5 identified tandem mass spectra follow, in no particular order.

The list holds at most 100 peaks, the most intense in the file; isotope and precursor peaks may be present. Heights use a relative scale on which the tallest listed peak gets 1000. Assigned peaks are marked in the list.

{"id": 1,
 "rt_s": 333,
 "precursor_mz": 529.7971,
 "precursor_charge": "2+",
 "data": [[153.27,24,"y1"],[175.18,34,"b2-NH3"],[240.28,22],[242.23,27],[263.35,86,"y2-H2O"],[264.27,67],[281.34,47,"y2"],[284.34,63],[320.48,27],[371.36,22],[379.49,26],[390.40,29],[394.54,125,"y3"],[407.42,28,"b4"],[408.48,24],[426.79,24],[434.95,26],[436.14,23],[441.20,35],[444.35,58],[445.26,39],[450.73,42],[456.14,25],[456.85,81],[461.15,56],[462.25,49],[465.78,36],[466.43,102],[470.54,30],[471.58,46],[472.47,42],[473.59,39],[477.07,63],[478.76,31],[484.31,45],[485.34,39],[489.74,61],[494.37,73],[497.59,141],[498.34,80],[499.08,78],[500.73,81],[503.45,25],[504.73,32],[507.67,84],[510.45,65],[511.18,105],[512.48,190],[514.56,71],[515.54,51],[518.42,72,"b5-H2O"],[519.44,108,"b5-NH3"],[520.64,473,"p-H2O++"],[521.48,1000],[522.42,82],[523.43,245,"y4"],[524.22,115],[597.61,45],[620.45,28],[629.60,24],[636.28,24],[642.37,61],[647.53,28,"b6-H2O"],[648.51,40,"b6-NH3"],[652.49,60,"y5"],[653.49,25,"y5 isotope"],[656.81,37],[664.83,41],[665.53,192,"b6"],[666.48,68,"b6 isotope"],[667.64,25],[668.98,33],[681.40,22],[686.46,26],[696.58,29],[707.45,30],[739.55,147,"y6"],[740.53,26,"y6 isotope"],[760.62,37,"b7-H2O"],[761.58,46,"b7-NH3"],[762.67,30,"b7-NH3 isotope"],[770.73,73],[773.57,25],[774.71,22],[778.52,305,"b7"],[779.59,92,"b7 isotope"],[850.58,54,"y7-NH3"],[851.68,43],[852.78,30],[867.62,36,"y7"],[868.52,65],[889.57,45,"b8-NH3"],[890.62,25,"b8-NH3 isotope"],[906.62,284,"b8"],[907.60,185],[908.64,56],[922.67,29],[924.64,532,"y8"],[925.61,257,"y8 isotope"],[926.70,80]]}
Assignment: K[+6.0201]GQSEEIQK[+6.0201]
Assignment confidence: confident, 99%
Bonds covered: 8 of 8
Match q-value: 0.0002
Residues whose order the peaks leave open: none

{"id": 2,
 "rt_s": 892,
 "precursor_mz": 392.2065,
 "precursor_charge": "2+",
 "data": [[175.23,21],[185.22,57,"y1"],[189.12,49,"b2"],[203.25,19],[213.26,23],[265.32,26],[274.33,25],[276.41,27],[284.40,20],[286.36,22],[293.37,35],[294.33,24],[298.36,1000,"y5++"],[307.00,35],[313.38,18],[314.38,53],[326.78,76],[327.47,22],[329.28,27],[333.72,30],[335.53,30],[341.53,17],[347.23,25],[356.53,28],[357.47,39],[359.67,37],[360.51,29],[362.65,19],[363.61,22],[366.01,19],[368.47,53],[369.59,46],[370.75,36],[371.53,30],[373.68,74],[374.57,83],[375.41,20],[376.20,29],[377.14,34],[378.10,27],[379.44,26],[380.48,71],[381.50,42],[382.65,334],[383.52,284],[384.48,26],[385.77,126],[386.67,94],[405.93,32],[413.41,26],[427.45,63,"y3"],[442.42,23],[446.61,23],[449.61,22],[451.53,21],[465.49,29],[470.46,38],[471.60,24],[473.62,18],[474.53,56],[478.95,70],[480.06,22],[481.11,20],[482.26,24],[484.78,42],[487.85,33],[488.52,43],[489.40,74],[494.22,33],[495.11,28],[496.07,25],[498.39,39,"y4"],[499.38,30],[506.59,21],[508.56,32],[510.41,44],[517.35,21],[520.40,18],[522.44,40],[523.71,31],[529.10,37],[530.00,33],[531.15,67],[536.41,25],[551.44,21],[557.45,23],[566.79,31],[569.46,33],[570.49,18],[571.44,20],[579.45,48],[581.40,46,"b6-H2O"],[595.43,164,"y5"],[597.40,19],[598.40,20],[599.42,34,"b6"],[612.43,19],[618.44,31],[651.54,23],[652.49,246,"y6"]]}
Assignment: MGPAIER[+10.0083]
Assignment confidence: probable, 95%
Bonds covered: 5 of 6
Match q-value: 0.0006
Residues whose order the peaks leave open: I5-E6

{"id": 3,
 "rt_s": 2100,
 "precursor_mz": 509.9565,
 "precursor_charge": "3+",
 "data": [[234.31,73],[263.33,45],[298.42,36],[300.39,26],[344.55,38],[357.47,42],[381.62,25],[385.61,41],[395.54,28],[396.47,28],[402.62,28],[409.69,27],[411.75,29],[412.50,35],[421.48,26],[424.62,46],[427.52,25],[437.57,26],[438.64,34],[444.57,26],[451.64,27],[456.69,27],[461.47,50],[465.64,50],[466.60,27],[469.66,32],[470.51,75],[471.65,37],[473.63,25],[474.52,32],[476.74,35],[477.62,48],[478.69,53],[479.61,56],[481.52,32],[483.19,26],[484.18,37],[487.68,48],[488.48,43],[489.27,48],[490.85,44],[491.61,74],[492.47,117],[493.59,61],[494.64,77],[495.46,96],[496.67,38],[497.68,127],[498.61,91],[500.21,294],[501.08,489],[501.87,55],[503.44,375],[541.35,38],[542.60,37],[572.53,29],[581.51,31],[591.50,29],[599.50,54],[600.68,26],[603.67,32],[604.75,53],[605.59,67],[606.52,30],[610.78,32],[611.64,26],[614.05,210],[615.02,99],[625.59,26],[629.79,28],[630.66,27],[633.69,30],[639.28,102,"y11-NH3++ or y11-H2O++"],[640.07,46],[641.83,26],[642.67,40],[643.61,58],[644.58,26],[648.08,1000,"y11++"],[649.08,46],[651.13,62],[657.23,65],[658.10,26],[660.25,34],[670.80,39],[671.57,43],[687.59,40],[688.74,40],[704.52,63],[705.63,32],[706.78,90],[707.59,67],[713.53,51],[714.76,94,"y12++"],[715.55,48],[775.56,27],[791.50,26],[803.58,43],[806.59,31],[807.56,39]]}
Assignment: VK[+6.0201]PLQDQNELFGK[+6.0201]
Assignment confidence: confident, 99%
Bonds covered: 2 of 12
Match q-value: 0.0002
Residues whose order the peaks leave open: P3-K13

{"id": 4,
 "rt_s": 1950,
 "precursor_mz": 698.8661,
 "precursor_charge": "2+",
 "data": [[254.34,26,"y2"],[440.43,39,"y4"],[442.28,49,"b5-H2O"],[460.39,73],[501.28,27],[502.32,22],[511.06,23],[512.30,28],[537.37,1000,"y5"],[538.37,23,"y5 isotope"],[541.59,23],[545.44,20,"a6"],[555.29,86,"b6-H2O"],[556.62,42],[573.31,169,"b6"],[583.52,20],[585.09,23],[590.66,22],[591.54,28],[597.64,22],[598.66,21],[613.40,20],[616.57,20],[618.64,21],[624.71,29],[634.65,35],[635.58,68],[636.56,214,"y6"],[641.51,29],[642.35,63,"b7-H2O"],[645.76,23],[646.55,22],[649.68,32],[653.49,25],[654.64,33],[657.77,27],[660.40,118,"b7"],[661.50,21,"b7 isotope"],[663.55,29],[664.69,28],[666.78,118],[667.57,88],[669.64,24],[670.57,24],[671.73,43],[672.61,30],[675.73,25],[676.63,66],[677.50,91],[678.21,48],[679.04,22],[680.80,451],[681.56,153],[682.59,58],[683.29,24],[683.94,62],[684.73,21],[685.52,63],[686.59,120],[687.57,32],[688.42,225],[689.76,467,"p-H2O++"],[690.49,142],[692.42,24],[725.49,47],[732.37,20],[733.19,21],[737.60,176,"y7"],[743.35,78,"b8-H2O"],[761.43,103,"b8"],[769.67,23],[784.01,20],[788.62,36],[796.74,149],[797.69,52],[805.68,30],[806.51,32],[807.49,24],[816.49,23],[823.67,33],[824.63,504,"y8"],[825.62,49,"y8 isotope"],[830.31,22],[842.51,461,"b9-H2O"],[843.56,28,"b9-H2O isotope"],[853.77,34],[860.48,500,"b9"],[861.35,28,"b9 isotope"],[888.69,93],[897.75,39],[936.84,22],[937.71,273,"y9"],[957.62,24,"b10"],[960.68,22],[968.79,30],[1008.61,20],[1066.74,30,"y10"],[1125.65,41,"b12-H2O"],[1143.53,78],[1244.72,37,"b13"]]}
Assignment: GADSELSTVPSVTK[+6.0201]
Assignment confidence: confident, 99%
Bonds covered: 9 of 13
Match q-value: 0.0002
Residues whose order the peaks leave open: G1-S4, S11-V12

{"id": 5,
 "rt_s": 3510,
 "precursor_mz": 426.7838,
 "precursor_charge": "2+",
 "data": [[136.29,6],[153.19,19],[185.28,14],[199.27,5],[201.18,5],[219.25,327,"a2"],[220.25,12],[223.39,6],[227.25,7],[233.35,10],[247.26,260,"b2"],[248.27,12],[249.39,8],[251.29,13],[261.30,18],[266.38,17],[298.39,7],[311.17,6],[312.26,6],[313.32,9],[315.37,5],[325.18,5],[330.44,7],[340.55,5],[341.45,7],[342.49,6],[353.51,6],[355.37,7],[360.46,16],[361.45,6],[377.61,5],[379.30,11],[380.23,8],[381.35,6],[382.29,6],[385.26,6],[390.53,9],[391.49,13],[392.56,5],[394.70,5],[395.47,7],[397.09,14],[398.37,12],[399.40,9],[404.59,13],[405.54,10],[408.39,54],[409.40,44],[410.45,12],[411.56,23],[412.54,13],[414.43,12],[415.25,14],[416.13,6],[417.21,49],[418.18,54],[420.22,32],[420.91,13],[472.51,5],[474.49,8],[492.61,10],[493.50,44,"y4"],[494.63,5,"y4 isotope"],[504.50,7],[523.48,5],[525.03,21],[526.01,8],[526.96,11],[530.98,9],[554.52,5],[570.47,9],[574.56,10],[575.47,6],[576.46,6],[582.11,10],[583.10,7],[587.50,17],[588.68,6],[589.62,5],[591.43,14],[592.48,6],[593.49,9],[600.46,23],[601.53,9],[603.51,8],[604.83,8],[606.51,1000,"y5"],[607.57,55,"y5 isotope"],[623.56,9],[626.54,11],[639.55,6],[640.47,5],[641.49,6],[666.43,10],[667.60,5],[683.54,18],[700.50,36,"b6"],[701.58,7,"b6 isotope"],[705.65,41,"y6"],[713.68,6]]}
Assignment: FVLNLIK[+6.0201]
Assignment confidence: confident, 99%
Bonds covered: 4 of 6
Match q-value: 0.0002
Residues whose order the peaks leave open: N4-I6

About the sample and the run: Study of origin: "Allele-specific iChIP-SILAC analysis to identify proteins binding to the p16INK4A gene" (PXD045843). Origin (species): Homo sapiens. Experimental condition: strain: HCT116; material: cells; treatment: anti-FLAG immunoprecipitation (iChIP of p16INK4A locus). Proteolytic enzyme: trypsin. The mass spectrometer used was LTQ Orbitrap Velos, with CID as the fragmentation method. MS2 resolution: low (0.5 m/z tolerance).